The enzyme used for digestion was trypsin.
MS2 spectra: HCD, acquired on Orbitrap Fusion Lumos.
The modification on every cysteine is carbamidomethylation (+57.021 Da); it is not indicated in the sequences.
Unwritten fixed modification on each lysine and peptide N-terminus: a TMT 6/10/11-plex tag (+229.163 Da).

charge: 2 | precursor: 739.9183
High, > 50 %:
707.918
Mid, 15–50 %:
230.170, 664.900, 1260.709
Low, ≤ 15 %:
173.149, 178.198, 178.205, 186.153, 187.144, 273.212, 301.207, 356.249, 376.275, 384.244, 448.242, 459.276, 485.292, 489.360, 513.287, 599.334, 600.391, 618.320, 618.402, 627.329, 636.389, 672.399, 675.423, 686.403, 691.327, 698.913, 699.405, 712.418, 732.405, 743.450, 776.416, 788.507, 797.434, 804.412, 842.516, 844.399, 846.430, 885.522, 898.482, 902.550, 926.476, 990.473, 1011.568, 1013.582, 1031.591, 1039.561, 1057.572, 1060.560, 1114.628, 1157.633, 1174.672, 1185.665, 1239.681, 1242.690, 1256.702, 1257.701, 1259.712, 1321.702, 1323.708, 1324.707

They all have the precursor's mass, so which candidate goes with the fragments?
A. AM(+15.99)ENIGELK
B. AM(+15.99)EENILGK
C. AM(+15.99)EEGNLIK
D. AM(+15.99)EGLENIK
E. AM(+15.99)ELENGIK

Option A.

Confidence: 99%
Peak labels: {"y1": 376.275, "y2": 489.360, "y3": 618.402, "y4": 675.423, "y5": 788.507, "y6": 902.550, "y7": 1031.591, "b1": 301.207, "b2": 448.242, "b4": 691.327, "b5": 804.412, "b7": 990.473, "y3-H2O": 600.391, "y6-NH3": 885.522, "y7-H2O": 1013.582, "y8-CH4SO": 1114.628, "b2-CH4SO": 384.244, "b3-CH4SO": 513.287, "b4-CH4SO": 627.329, "b6-CH4SO": 797.434, "b6-NH3": 844.399, "b7-CH4SO": 926.476, "b8-CH4SO": 1039.561, "a1": 273.212, "a5": 776.416, "precursor-CH4SO 2+": 707.918, "tag ion": 230.170}